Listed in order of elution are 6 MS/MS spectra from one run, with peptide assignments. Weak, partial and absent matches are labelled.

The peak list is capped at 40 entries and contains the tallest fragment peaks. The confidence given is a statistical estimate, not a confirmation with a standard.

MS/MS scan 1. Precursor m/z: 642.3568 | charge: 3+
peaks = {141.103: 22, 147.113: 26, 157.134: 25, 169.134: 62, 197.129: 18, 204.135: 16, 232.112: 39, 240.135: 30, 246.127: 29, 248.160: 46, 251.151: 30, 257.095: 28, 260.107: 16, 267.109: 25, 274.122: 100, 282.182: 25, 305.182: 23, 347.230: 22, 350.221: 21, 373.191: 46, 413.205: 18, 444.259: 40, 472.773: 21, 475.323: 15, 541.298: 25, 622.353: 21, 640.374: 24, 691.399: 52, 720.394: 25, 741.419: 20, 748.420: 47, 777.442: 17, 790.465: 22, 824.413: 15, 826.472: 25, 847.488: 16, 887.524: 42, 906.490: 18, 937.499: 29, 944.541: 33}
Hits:
* LC(+57.02)VLH(+57.02)EKTPVSEKVTK (tentative, 40%)
* LC(+57.02)VLHEK(+57.02)TPVSEKVTK (speculative, 15%)
* LC(+57.02)VLHE(+57.02)KTPVSEKVTK (speculative, 10%)
* LC(+57.02)VLHEKTPVSE(+57.02)KVTK (speculative, 10%)
* anything else (speculative, 25%)
Observed mass: 1924.049 Da
Explained peaks (top candidate): b2+ = 274.122, int PV-CO = 169.134, y6+ = 691.399, b3+ = 373.191, y2+ = 248.160, y8+ = 887.524, y8++ = 444.259, int C(+57.02)V-CO = 232.112, b7+ = 937.499, a2+ = 246.127, y1+ = 147.113, y14++ = 826.472, int PVSEK = 541.298, y12++ = 720.394, y7+ = 790.465, y3+ = 347.230, int PVSE = 413.205, y15++ = 906.490, int PV = 197.129, int C(+57.02)V = 260.107, y4+ = 475.323

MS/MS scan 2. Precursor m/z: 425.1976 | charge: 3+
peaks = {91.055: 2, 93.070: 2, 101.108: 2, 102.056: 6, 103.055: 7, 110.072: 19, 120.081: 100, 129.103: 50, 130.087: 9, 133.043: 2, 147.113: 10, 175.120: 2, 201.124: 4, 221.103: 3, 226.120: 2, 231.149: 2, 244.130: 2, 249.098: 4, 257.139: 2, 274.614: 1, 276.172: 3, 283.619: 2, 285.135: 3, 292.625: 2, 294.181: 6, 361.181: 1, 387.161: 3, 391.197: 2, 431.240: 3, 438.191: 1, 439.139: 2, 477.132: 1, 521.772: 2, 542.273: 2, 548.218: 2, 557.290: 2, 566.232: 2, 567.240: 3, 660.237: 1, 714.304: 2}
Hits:
* FKDLGEEHFK + an aluminium ion in place of three protons (+23.958 Da) (site open) (good, 90%)
Observed mass: 1272.571 Da
Explained peaks: imm(F) = 120.081, y1-H2O+ = 129.103, imm(H) = 110.072, y1+ = 147.113, y1-NH3+ = 130.087, y2+ = 294.181, imm(E) = 102.056, b2+ = 276.172, int HF = 285.135, a3+ = 387.161, y3+ = 431.240, int D(+23.96)LGE = 439.139, imm(K) = 101.108, int HF-CO = 257.139, y4-H2O+ = 542.273, b6+ = 714.304, int KD(+23.96)LG = 438.191

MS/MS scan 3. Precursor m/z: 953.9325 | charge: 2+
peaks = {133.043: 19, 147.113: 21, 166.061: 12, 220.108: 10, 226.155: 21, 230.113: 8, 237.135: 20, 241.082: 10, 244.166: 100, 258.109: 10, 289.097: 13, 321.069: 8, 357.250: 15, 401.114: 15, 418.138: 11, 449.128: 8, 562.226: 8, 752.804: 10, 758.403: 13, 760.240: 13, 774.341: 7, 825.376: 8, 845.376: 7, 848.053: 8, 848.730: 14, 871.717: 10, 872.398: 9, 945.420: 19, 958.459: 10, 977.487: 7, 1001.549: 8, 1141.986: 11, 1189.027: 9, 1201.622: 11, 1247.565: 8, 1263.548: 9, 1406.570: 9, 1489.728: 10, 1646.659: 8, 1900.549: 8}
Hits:
* QEC(+57.02)C(+57.02)QAEDKGAC(+57.02)LLPK (good, 90%)
Formula: C76H127N23O28S3; Observed mass: 1905.850 Da; Specificity: one end was not made by the enzyme
Explained peaks: y2+ = 244.166, y2-H2O+ = 226.155, y1+ = 147.113, p-NH3++ = 945.420, imm(C(cam)) = 133.043, b3-NH3+ = 401.114, y3+ = 357.250, int C(+57.02)Q = 289.097, b6-NH3+ = 760.240, y11+ = 1201.622, b3+ = 418.138, y13+ = 1489.728, b2+ = 258.109, b2-NH3+ = 241.082, int C(+57.02)C(+57.02) = 321.069, a2+ = 230.113, y9+ = 1001.549, y14++ = 825.376, int C(+57.02)C(+57.02)Q = 449.128, b14-NH3+ = 1646.659

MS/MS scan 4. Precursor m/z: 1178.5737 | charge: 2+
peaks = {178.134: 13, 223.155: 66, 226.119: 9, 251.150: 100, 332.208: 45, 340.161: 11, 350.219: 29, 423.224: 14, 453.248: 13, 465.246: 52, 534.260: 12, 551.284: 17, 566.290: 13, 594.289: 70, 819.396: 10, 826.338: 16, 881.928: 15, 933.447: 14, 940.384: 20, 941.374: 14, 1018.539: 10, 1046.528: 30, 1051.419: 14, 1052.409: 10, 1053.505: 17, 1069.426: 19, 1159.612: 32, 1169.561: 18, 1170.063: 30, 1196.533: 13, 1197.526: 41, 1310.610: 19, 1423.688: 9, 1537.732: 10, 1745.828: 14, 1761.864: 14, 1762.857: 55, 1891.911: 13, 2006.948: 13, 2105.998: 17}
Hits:
* HLVDEPQNLIKQN(+0.98)C(+57.02)DQFEK (tentative, 60%)
* HLVDEPQNLIKQ(+0.98)NC(+57.02)DQFEK (tentative, 40%)
Observed mass: 2355.133 Da
Explained peaks (top candidate): b2+ = 251.150, b5+ = 594.289, a2+ = 223.155, y14+ = 1762.857, b4+ = 465.246, b3-H2O+ = 332.208, y9+ = 1197.526, b10+ = 1159.612, b9+ = 1046.528, p-NH3++ = 1170.063, b3+ = 350.219, y8+ = 1069.426, y10+ = 1310.610, p-H2O++ = 1169.561, y4+ = 551.284, y17+ = 2105.998, y17++ = 1053.505, y6+ = 826.338, y14++ = 881.928, y3+ = 423.224, y14-NH3+ = 1745.828, y7+ = 941.374, b8+ = 933.447, y8-H2O+ = 1051.419, y15+ = 1891.911, a5+ = 566.290, int PQNL = 453.248, y4-NH3+ = 534.260, int PQN = 340.161, a9+ = 1018.539, y12+ = 1537.732, b7+ = 819.396, y8-NH3+ = 1052.409, y11+ = 1423.688, int PQ = 226.119

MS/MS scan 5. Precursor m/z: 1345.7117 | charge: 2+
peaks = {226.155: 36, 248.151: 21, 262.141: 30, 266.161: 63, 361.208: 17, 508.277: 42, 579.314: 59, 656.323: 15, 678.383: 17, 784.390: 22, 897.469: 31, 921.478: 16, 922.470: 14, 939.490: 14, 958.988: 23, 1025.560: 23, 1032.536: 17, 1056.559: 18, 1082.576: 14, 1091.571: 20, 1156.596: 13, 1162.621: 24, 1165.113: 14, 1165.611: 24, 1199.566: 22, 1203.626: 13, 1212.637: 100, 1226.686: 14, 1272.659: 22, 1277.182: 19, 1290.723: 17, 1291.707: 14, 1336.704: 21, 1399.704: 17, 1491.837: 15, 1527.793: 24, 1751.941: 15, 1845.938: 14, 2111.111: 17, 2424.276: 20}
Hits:
* HKPKATEEQLKTVMENFVAFVDK picked at isotope +1 (firm, 99%)
Formula: C121H193N31O36S; Observed mass: 2689.409 Da (M+1 peak)
Explained peaks: y21++ = 1212.637, b2+ = 266.161, y5+ = 579.314, y4+ = 508.277, int KP = 226.155, y2+ = 262.141, b20++ isotope = 1165.611, b10+ = 1162.621, y13+ = 1527.793, y10+ = 1199.566, b2-H2O+ = 248.151, p-NH3++ = 1336.704, y21+ = 2424.276, b19++ = 1091.571, y6+ = 678.383, b11+ = 1290.723, y12+ = 1399.704, b18+ = 2111.111, y3+ = 361.208, b8+ = 921.478, int PKATEE = 656.323, y8+ = 939.490, b20++ = 1165.113, y8-NH3+ = 922.470, b19-H2O++ = 1082.576, y21-H2O++ = 1203.626, b20-NH3++ = 1156.596

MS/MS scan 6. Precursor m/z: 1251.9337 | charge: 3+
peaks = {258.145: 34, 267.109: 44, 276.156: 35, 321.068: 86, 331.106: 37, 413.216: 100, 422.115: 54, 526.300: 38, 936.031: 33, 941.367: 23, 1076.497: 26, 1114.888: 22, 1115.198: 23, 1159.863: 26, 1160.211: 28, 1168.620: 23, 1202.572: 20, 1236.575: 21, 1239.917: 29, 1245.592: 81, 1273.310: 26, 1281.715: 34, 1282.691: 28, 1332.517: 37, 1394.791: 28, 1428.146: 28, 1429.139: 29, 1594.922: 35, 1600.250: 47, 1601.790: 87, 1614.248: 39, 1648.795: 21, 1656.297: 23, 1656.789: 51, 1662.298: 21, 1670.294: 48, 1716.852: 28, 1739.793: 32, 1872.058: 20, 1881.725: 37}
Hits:
* C(+57.02)C(+57.02)TKPESERMPC(+57.02)TEDYLSLILNRLC(+57.02)VLHEK picked at isotope +2 (good, 90%)
Formula: C157H259N45O51S5; Observed mass: 3752.779 Da (M+2 peak)
Explained peaks: y3+ = 413.216, y26++ = 1601.790, b2+ = 321.068, p-NH3+++ = 1245.592, b3+ = 422.115, b27++ = 1670.294, int HE = 267.109, y4+ = 526.300, b15+ = 1881.725, y13+ = 1594.922, y2+ = 276.156, y10+ = 1281.715, y2-H2O+ = 258.145, y15++ = 936.031, y11+ = 1394.791, y9+ = 1168.620, b15++ = 941.367

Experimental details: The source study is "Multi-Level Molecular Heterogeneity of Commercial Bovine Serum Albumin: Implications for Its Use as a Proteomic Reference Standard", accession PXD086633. Taxonomy: Bos taurus. Experimental condition: material: commercial serum albumin preparation; commercial source: VWR; extract: reduced, carbamidomethylated, trypsin digest. Digestion of the proteins employed trypsin. For these measurements the instrument was Q Exactive and fragmentation was done by HCD.